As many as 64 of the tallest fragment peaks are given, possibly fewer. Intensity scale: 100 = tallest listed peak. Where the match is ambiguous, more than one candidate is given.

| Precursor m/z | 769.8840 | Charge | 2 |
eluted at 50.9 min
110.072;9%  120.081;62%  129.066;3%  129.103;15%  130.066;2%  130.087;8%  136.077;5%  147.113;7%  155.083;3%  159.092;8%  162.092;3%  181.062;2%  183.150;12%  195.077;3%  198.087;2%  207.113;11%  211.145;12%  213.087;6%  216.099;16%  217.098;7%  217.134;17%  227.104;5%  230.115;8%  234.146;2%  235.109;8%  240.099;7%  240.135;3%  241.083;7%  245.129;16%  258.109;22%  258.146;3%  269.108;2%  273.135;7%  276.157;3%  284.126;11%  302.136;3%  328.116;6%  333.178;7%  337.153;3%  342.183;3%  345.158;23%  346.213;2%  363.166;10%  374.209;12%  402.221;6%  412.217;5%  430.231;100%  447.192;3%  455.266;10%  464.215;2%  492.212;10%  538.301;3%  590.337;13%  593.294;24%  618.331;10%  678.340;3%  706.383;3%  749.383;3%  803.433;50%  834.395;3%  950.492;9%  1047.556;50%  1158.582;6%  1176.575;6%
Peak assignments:
- immonium F, 120.081
- y1-H2O, 129.103
- y1-NH3, 130.087
- immonium Y, 136.077
- y1, 147.113
- PG internal, 155.083
- PL-CO internal, 183.150
- SQ-H2O internal, 198.087
- a2, 207.113
- PL internal, 211.145
- SQ internal, 216.099
- b2-H2O, 217.098
- PF-CO internal, 217.134
- EP internal, 227.104
- QE-CO internal, 230.115
- b2, 235.109
- QE-H2O internal, 240.099
- PF internal, 245.129
- QE internal, 258.109
- y2-H2O, 258.146
- y2, 276.157
- PGE internal, 284.126
- y3, 333.178
- PFP internal, 342.183
- b3-H2O, 345.158
- b3, 363.166
- PLY internal, 374.209
- y7²⁺, 402.221
- y4-H2O, 412.217
- y4, 430.231
- YPGE internal, 447.192
- PFPL internal, 455.266
- a4, 464.215
- b4, 492.212
- y5, 593.294
- PFPLY internal, 618.331
- y6, 706.383
- y7, 803.433
- y8, 950.492
- y9, 1047.556
- y10-H2O, 1158.582
Peptide call: FSQEPFPLYPGEK
Probability correct: 99%
Other candidates: -
PTMs: none | Theoretical neutral mass: 1537.7453 Da | Error: +5.3 ppm | Matched intensity: 86% | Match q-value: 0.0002 | Residues whose order the peaks leave open: F1-S2

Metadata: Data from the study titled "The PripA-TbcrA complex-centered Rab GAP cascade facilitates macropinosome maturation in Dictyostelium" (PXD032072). The sample originates from Dictyostelium discoideum. Cleaved with trypsin. Instrument used: Q Exactive. Fragmentation used: HCD.